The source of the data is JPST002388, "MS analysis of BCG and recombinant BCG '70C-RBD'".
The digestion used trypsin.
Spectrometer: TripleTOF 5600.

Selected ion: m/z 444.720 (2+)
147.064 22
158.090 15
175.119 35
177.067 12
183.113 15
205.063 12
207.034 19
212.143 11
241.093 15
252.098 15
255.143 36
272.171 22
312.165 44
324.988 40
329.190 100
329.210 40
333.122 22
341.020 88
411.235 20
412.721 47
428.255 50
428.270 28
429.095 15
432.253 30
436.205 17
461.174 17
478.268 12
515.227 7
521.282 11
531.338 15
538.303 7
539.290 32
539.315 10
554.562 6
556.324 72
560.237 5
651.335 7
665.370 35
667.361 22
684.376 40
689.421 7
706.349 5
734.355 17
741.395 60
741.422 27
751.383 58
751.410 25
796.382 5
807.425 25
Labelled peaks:
329.19	y3
556.32	y5
741.40	y7
428.26	y4
412.72	prec-CH4SO 2+
312.17	y3-NH3
684.38	y6
255.14	y2-NH3
175.12	y1
539.29	y5-NH3
272.17	y2
333.12	b3
667.36	y6-NH3
411.24	y4-NH3
436.21	prec-NH3 2+
461.17	b4
158.09	y1-NH3
177.07	a2
205.06	b2
Interpretation: M(+15.99)GQQVGPR (high, 99%)
Elemental formula: C35H61N13O12S
Bond coverage: 7 of 7
Neutral mass: 887.425 Da